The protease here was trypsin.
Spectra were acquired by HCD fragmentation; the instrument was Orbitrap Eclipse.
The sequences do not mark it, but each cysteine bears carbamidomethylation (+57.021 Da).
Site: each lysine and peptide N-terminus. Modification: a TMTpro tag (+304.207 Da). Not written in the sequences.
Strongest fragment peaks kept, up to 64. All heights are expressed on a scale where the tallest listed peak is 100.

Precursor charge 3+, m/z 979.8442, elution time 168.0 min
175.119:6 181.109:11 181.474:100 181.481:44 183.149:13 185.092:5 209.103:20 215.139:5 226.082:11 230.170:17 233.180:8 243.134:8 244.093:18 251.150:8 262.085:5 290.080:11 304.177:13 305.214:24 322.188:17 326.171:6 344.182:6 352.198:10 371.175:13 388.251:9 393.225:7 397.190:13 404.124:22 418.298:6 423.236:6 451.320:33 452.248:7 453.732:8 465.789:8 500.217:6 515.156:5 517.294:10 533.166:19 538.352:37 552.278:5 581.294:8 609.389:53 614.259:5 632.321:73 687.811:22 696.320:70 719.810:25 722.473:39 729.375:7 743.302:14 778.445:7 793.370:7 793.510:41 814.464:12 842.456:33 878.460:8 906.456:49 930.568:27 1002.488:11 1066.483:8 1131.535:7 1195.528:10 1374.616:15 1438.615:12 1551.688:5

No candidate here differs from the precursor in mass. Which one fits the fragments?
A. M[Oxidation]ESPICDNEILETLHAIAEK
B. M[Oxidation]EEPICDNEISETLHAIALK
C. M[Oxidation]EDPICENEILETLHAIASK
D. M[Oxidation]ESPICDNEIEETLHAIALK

C: M[Oxidation]EDPICENEILETLHAIASK.

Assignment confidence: firm, 99%
Assigned peaks:
451.320	y1
538.352	y2
609.389	y3
722.473	y4
793.510	y5
930.568	y6
465.789	y6^2
452.248	b1
581.294	b2
696.320	b3
793.370	b4
906.456	b5
1066.483	b6
1195.528	b7
1438.615	b9
1551.688	b10
388.251	y5-H2O^2
517.294	b2-CH4SO
632.321	b3-CH4SO
729.375	b4-CH4SO
842.456	b5-CH4SO
1002.488	b6-CH4SO
1131.535	b7-CH4SO
1374.616	b9-CH4SO
878.460	a5
322.188	internal-LHA
326.171	internal-DPI
344.182	internal-LET
352.198	internal-TLH
371.175	internal-PIC
393.225	internal-HAIA
404.124	internal-CEN
423.236	internal-TLHA
500.217	internal-PICE
533.166	internal-CENE
614.259	internal-PICEN
743.302	internal-PICENE
305.214	cleaved tag